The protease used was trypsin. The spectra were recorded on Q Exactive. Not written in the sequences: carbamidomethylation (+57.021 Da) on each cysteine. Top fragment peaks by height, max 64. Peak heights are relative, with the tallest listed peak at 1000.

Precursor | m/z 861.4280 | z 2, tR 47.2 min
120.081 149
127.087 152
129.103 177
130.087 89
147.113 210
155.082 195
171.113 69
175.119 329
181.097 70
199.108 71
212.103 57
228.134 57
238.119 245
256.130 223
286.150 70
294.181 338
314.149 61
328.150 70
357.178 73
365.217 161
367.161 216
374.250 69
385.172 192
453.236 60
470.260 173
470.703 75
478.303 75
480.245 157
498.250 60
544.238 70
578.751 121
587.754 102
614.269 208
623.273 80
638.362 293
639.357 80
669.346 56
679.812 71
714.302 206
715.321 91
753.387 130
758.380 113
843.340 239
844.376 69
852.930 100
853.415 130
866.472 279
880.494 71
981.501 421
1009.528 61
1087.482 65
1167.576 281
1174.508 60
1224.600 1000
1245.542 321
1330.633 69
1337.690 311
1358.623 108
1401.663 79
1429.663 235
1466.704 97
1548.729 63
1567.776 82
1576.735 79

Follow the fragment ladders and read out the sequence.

Precursor m/z 861.4280, charge 2+, neutral mass 1720.841 Da.

y ions, from the C-terminus, starting at water plus a proton (19.018):
y1 175.119: +156.101 = R
y3 374.250: +199.131 = a mass that would fit A + K
y5 638.362: +264.112 = a mass that would fit T + Y
y6 753.387: +115.025 = D
y7 866.472: +113.085 = L/I
y8 981.501: +115.029 = D
y9 1167.576: +186.075 = W
y10 1224.600: +57.024 = G
y11 1337.690: +113.090 = L/I
y13 1567.776: +230.086 = a mass that would fit E + T
The gap from the last y ion to the whole peptide (MH+) is 154.07, which corresponds to a mass that would fit G + P

b ladder, starting at 1.007 for a proton, read from the N-terminus:
b2 155.082: +154.075 = a mass that would fit G + P
b3 256.130: +101.048 = T
b4 385.172: +129.042 = E
b5 498.250: +113.078 = L/I

The steps fix [gap 154.075]TELGWDLD[gap 264.112][gap 199.131]R, where a mass stands for residues that they leave open. Each L may be isoleucine.

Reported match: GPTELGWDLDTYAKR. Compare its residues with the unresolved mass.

154.075 Da is GP, whose residues add up to 154.074.
264.112 Da is TY, whose residues add up to 264.111.
199.131 Da is AK, whose residues add up to 199.132.
Total: 1720.842 Da calculated, 1720.841 Da from the precursor.

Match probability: 0.99
Assigned peaks: 175.119 y1+ | 374.250 y3+ | 638.362 y5+ | 753.387 y6+ | 866.472 y7+ | 981.501 y8+ | 1167.576 y9+ | 1224.600 y10+ | 1337.690 y11+ | 669.346 y11++ | 1567.776 y13+ | 155.082 b2+ | 256.130 b3+ | 385.172 b4+ | 498.250 b5+ | 238.119 b3-H2O+ | 367.161 b4-H2O+ | 480.245 b5-H2O+ | 127.087 a2+ | 228.134 a3+ | 357.178 a4+ | 470.260 a5+ | 171.113 internal LG | 181.097 internal PT-H2O | 199.108 internal PT | 328.150 internal PTE
Further peaks fit a co-eluting peptide: REPSEDEPFSALAFK, charge 2, m/z 861.92; its peaks: 147.113 y1+ | 286.150 b2+ | 294.181 y2+ | 365.217 y3+ | 478.303 y4+ | 714.302 b6+ | 880.494 y8+ | 1174.508 b10+ | 1245.542 b11+ | 1358.623 b12+ | 1429.663 b13+ | 1576.735 b14+